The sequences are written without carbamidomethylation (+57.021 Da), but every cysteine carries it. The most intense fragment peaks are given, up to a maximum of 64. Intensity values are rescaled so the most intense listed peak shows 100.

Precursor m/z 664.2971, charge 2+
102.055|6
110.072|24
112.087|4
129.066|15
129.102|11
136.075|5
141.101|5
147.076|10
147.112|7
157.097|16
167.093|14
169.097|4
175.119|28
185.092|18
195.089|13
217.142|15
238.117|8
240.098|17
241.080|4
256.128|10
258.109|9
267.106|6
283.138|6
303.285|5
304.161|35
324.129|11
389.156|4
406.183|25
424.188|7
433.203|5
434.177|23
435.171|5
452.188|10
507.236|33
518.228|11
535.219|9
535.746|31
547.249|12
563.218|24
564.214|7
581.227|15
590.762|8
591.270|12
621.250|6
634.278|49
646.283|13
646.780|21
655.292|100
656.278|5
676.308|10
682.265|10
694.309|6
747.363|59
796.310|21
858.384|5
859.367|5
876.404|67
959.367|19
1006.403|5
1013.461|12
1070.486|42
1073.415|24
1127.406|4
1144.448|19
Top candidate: EQGHELSNEER
Posterior probability: 0.99
Modifications: none; Formula: C52H82N18O23; Theoretical neutral mass: 1326.5800 Da; Share of listed intensity explained: 64%; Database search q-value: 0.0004; From protein: 14-3-3 protein beta/alpha (YWHAB, P31946); Residues: 33-43; Organism: Homo sapiens; Cleavage: one end was not made by the enzyme; Order not shown by the fragments: E1-Q2
Labelled peaks: 655.292 -> precursor-H2O^2, 876.404 -> y7, 747.363 -> y6, 634.278 -> y5, 1070.486 -> y9, 304.161 -> y2, 507.236 -> y8^2, 535.746 -> y9^2, 175.119 -> y1, 563.218 -> b5-H2O, 110.072 -> Imm-H, 434.177 -> b4-H2O, 240.098 -> b2-H2O, 581.227 -> b5, 167.093 -> int. GH-CO, 195.089 -> int. GH, 547.249 -> y4, 1013.461 -> y8, 324.129 -> int. GHE, 676.308 -> b6-H2O, 452.188 -> b4, 258.109 -> b2, 694.309 -> b6, 102.055 -> a1, 267.106 -> int. HE, 433.203 -> y3, 241.080 -> b2-NH3, 112.087 -> Imm-R-NH3

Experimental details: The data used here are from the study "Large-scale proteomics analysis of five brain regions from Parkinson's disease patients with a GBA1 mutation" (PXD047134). This sample is of Homo sapiens origin. Experimental condition: material: brain tissue; clinical group: idiopathic Parkinson's disease. Digested with trypsin. Instrument used: Q Exactive HF. Fragmentation used: HCD.